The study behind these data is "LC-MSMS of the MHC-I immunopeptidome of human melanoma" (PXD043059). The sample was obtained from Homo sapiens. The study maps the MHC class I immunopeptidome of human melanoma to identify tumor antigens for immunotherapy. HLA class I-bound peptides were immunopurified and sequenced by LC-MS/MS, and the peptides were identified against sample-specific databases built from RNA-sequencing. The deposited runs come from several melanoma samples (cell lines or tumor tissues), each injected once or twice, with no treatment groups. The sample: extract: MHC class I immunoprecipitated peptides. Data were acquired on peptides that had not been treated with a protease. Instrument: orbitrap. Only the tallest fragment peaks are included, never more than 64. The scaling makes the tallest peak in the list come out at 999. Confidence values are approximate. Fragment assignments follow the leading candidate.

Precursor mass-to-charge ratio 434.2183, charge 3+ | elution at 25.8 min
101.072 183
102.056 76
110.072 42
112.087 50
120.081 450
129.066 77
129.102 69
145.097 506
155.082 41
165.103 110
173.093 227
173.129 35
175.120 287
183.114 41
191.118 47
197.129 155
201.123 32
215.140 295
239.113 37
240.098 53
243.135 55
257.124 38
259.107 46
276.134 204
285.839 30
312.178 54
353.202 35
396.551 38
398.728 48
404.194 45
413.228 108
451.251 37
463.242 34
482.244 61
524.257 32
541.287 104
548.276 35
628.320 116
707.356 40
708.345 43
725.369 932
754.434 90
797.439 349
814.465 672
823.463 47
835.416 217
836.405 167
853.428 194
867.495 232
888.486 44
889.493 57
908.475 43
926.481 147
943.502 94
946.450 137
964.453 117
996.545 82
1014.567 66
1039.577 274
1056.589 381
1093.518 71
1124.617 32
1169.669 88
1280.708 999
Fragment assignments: 101.072 -> imm Q | 110.072 -> imm H | 112.087 -> imm R-NH3 | 120.081 -> imm F | 145.097 -> a2 | 155.082 -> b2-H2O | 173.093 -> b2 | 175.120 -> y1 | 312.178 -> y2 | 404.194 -> int. FQQ | 413.228 -> y3 | 482.244 -> y8-H2O(2+) | 524.257 -> y4-NH3 | 541.287 -> y4 | 628.320 -> y5 | 707.356 -> y6-H2O | 708.345 -> y6-NH3 | 725.369 -> y6 | 835.416 -> y7-H2O | 836.405 -> y7-NH3 | 853.428 -> y7 | 964.453 -> y8-NH3
Peptide candidates:
  TAFQQPSQTHR, probability 99%
Theoretical neutral mass: 1299.6320 Da
Error: +0.8 ppm
Share of listed intensity explained: 42%
Backbone bonds with an ion: 8 of 10
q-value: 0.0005
Precursor neutral mass: 1299.633 Da
Order not shown by the fragments: T1-A2, F3-Q4